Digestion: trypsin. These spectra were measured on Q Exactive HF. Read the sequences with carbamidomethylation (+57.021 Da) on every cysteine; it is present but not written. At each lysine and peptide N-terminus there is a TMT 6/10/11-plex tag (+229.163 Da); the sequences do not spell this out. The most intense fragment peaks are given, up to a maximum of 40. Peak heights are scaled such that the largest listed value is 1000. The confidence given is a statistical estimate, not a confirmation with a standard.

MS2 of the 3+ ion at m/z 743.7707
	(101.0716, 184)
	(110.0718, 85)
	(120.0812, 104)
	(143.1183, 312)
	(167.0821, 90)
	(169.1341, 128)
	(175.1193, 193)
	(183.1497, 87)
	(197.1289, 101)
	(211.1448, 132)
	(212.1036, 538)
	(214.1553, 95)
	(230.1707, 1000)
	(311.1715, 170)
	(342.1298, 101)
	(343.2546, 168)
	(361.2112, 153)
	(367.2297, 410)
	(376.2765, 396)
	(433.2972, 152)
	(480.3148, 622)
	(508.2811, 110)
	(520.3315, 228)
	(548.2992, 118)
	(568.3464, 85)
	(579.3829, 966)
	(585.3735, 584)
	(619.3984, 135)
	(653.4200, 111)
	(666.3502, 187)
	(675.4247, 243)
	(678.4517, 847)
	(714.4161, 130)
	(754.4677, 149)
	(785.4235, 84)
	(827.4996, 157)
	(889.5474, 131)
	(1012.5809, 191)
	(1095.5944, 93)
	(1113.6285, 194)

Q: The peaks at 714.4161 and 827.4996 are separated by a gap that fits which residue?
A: The distance between the peaks is 113.0835, which fits the residue mass of leucine or isoleucine (L/I), 113.0841.

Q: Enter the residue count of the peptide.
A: Residues: 18.

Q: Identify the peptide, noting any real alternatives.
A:
  HLVVPNVQTGQLEPLLSR, confident, 99%

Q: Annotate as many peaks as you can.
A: 101.0716: Q immonium, 110.0718: H immonium, 169.1341: int VP-CO, 175.1193: y1, 183.1497: int PL-CO, 197.1289: int VP, 211.1448: int PL, 212.1036: int PN, 230.1707: whole tag, 311.1715: int VPN, 367.2297: b1, 480.3148: b2, 568.3464: y5-NH3, 579.3829: b3, 585.3735: y5, 678.4517: b4, 714.4161: y6, 827.4996: y7, 889.5474: b6, 1012.5809: y9, 1113.6285: y10

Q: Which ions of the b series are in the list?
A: b1, b2, b3, b4 and b6.

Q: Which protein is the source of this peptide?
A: Proline dehydrogenase 1, mitochondrial (Prodh, Q9WU79), residues 329 to 346.

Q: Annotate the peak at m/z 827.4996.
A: Identity of m/z 827.4996: y7 - the last 7 residues (LEPLLSR), charge 1+.